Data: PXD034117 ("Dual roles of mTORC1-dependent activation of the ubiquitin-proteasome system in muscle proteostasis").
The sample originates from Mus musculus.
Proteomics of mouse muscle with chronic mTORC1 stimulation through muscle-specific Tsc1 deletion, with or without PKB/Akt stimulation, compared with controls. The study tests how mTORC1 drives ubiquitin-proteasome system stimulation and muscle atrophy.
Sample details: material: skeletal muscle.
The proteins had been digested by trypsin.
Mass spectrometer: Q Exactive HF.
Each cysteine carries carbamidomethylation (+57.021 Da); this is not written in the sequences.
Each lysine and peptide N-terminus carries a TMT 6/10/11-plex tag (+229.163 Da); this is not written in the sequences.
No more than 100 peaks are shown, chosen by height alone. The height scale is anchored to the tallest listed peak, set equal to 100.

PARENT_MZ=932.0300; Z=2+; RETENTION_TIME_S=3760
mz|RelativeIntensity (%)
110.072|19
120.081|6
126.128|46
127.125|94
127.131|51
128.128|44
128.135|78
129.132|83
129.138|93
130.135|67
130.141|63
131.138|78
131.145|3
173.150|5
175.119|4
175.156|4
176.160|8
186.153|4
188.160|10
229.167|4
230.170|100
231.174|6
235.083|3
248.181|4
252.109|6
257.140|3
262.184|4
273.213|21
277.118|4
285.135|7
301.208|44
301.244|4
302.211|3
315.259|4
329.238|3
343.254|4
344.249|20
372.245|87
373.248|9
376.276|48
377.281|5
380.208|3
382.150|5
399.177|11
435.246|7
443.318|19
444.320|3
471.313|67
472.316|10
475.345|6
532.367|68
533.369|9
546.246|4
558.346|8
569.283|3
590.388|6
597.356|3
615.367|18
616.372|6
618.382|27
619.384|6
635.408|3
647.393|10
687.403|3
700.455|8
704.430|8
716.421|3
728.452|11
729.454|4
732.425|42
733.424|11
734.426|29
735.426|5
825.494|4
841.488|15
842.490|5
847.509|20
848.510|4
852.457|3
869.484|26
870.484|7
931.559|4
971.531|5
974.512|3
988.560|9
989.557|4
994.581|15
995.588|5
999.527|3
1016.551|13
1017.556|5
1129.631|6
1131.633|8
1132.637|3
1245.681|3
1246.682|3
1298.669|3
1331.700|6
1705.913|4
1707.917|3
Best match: AAVFNHFISDGVK - 99%
PTMs: only the fixed ones | Molecular formula: C81[13C]8H137N19[15N]2O22 | Monoisotopic mass: 1862.0456 Da | Matched intensity: 91% | Species: Mus musculus | Stretches of unproven order: none
Ion assignments: 230.17 (tag ion), 127.13 (tag reporter), 129.14 (tag reporter), 372.25 (b2), 129.13 (tag reporter), 128.14 (tag reporter), 131.14 (tag reporter), 532.37 (y3), 471.31 (b3), 130.14 (tag reporter), 130.14 (tag reporter), 127.13 (tag reporter), 376.28 (y1), 126.13 (tag reporter), 301.21 (b1), 128.13 (tag reporter), 732.43 (b5), 734.43 (y5), 618.38 (b4), 869.48 (b6), 273.21 (a1), 344.25 (a2), 847.51 (y6), 110.07 (Imm-H), 443.32 (a3), 841.49 (a6), 994.58 (y7), 1016.55 (b7), 733.42 (b5+i), 399.18 (FNH internal), 472.32 (b3+i), 647.39 (y4), 373.25 (b2+i), 988.56 (a7), 533.37 (y3+i), 1131.63 (y8), 704.43 (a5), 870.48 (b6+i), 285.14 (HF internal), 435.25 (b6²⁺), 120.08 (Imm-F), 231.17 (tag ion+i), 1331.70 (b10), 475.35 (y2), 252.11 (NH internal), 619.38 (b4+i), 590.39 (a4), 1129.63 (b8), 1017.56 (b7+i), 377.28 (y1+i), 995.59 (y7+i), 735.43 (y5+i), 842.49 (a6+i), 989.56 (a7+i), 848.51 (y6+i), 546.25 (FNHF internal), 852.46 (b6-NH3), 131.15 (tag reporter), 999.53 (b7-NH3), 257.14 (HF-CO internal), 1245.68 (y9), 1132.64 (y8+i), 444.32 (a3+i), 302.21 (b1+i), 716.42 (y5-H2O), 1246.68 (y9+i)